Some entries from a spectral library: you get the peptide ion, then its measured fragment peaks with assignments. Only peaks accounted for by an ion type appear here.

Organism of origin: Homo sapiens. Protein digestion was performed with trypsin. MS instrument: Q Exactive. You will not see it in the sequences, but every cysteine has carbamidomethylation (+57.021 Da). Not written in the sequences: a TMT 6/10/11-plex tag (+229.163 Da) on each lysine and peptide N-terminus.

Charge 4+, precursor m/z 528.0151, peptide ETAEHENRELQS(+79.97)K
110.071;999 H immonium
230.170;455 tag ion
249.098;53 int EH-H2O
267.108;66 int EH
331.217;115 a1
359.212;330 b1
376.275;140 y1
399.203;100 b5++
432.265;84 a2
442.249;57 b2-H2O
445.297;159 y2-H3PO4
460.259;392 b2
463.723;51 b6++
503.302;174 a3
513.286;60 b3-H2O
531.297;414 b3
543.320;124 y7-H3PO4++
573.355;97 y3-H3PO4
590.281;57 b8-NH3++
607.837;253 y8-H3PO4++
632.344;186 a4
660.339;536 b4
663.317;56 b9++
676.367;87 y9-H3PO4++
Assignment confidence: very high

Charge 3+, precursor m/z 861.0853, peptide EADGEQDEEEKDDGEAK
230.170;999 tag ion
331.218;198 a1
359.213;272 b1
376.276;223 y1
402.255;46 a2
430.250;117 b2
447.313;258 y2
473.293;51 int KD
545.278;585 b3
602.296;71 b4
610.848;74 y7++
633.378;455 y4
703.346;78 a5
731.338;128 b5
748.408;151 y5
804.414;67 y10++
859.401;61 b6
863.430;109 y6
917.430;39 b12++
974.428;239 b7
1018.987;59 y14++
1019.492;85 y14++ iso1
1067.975;43 b15++
1103.477;46 b8
1232.519;42 b9
Assignment confidence: very high

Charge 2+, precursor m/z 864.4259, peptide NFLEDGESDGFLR
120.080;364 F immonium
158.092;133 y1-NH3
175.118;512 y1
230.169;582 tag ion
271.176;152 y2-NH3
288.202;80 y2
316.217;177 a1
344.212;483 b1
435.271;71 y3
463.285;271 a2
491.280;272 b2
492.291;999 y4
576.370;70 a3
604.364;158 b3
607.316;64 y5
694.350;167 y6
733.406;154 b4
848.432;186 b5
880.413;422 y8
905.445;63 b6
995.448;64 y9
1034.492;108 b7
1121.519;72 b8
1236.549;79 b9
Assignment confidence: very high

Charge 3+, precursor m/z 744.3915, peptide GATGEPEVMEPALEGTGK
141.102;214 int PA-CO
169.097;343 int PA
199.107;95 int EP-CO
227.102;306 int EP
230.170;671 tag ion
261.090;73 int ME
282.181;96 int PAL
326.170;90 int PEV
358.228;110 b2
376.275;275 y1
433.296;320 y2
459.276;116 b3
516.297;151 b4
534.343;101 y3
573.354;58 y4-H2O
591.365;530 y4
617.344;263 a5
645.338;999 b5
702.396;96 y5-H2O
720.406;229 y5
742.391;58 b6
833.490;100 y6
843.437;157 a7
871.433;799 b7
942.505;77 a8
970.501;242 b8
1001.581;176 y8
1101.540;65 b9
1230.585;68 b10
Assignment confidence: very high

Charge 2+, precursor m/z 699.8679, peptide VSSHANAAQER
110.071;289 H immonium
158.092;117 y1-NH3
175.119;344 y1
186.087;74 int AN
209.103;65 int HA
225.098;59 int SH
230.170;999 tag ion
257.125;66 int ANA
301.243;319 a1
312.130;69 int SSH
329.238;252 b1
356.203;82 b5++
383.167;67 int SSHA
413.224;299 b6++
415.193;61 y3-NH3
416.270;164 b2
448.743;192 b7++
475.307;68 a3
485.292;56 b3-H2O
503.303;172 b3
612.367;165 a4
640.362;220 b4
671.312;70 y6-NH3
688.339;112 y6
711.400;88 b5
759.373;183 y7
825.442;180 b6
983.464;99 y9
1070.495;322 y10
Assignment confidence: very high

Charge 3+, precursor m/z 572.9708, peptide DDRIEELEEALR
112.086;150 R-NH3 immonium
158.092;272 y1-NH3
175.118;999 y1
230.170;824 tag ion
271.175;146 y2-NH3
345.195;264 b1
359.239;189 y3
460.223;161 b2
488.282;194 y4
599.296;260 b3-NH3
615.311;163 b8++
617.322;142 y5
730.407;126 y6
859.453;137 y7
988.499;114 y8
Assignment confidence: very high